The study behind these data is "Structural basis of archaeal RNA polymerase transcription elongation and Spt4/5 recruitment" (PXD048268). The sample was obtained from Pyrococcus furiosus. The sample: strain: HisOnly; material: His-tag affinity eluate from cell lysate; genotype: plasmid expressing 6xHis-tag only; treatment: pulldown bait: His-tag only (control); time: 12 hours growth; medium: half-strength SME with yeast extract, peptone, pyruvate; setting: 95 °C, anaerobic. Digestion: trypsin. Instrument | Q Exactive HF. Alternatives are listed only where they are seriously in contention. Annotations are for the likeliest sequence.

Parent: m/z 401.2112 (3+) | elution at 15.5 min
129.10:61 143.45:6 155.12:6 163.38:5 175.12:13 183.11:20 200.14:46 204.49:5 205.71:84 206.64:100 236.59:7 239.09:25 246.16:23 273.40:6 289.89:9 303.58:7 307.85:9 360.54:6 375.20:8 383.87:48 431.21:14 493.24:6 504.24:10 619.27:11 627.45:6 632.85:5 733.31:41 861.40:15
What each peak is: 175.12: y1+, 200.14: a2+, 246.16: y2+, 375.20: y3+, 431.21: y7++, 504.24: y4+, 619.27: y5+, 733.31: y6+, 861.40: y7+
Peptide: INIKNDEEAR
Estimated confidence: high, 99%
Chemical formula: C49H84N16O19
Mass error: +1.6 ppm
Matched intensity: 30%
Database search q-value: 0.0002
Source protein: Acetate--CoA ligase [ADP-forming] I subunit beta (acdBI, E7FHP1)
Residues: 80-89
Species: Pyrococcus furiosus
Neutral mass: 1200.612 Da